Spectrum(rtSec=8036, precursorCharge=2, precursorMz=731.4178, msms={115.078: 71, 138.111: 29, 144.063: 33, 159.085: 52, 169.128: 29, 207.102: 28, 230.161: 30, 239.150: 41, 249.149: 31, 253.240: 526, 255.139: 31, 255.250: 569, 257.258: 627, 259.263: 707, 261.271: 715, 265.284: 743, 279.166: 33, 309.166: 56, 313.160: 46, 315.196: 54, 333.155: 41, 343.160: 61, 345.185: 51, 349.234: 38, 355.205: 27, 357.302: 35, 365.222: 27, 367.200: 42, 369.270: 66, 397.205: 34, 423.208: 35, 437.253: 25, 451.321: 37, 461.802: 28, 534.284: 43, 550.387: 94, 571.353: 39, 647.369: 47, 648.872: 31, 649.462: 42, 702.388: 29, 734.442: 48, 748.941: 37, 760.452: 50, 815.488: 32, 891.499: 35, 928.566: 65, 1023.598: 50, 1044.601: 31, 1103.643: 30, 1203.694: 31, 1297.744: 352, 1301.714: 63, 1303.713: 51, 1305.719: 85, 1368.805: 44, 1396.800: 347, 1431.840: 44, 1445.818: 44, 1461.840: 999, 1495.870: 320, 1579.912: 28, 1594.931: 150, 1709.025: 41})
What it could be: {"(tmtpro)-NDLLMVLSPR": "weak"}
Observed mass: 1460.821 Da
Fragment annotation: b2+ 534.28, y5+ 571.35, b3+ 647.37, y6+ 702.39, b4+ 760.45, y7+ 815.49, b5+ 891.50, y8+ 928.57, b7+ 1103.64, p+ 1461.84

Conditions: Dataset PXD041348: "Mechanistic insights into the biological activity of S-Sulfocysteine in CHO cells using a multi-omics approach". Material from Cricetulus griseus was analysed. Proteins were digested with trypsin. MS/MS acquired on timsTOF Pro.